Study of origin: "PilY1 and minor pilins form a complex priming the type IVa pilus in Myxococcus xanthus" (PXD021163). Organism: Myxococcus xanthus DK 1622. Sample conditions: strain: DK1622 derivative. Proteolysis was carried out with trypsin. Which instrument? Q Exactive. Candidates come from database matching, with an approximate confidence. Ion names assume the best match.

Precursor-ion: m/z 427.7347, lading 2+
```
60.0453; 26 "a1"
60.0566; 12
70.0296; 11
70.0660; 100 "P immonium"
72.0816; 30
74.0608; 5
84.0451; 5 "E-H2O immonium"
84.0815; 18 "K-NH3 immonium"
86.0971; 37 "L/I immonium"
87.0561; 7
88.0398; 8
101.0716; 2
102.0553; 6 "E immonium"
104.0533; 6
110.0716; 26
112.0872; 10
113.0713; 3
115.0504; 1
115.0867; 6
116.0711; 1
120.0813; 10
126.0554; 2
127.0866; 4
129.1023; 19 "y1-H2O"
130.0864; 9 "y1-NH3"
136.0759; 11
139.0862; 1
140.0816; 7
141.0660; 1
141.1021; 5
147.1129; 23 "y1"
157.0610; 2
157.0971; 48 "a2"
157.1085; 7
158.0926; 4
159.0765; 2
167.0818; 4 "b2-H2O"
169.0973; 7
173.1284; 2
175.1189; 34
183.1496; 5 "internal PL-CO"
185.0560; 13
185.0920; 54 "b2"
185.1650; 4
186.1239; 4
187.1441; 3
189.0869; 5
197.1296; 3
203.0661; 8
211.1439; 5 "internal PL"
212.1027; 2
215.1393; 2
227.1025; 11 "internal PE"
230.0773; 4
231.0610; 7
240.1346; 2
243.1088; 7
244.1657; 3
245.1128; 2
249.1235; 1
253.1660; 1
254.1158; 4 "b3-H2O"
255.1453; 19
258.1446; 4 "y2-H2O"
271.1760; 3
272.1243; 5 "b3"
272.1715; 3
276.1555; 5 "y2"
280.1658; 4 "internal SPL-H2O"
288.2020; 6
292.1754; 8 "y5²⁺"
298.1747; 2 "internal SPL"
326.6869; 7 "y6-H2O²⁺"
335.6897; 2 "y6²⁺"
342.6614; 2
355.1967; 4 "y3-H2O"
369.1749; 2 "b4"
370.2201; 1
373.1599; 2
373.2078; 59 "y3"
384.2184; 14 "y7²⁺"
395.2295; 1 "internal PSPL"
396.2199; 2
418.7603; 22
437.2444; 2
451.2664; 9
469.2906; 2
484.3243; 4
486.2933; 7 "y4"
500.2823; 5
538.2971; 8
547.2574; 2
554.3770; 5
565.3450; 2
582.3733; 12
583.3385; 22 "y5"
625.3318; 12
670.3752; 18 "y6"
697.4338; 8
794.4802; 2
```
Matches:
1. SPSPLPEK	high
Mods: none
Formula: C38H63N9O13
Monoisotopic mass: 853.4545 Da
Mass error: +0.4 ppm
Explained intensity: 55%
Bond coverage: 7 of 7
Observed mass: 853.455 Da
Residues whose order the peaks leave open: none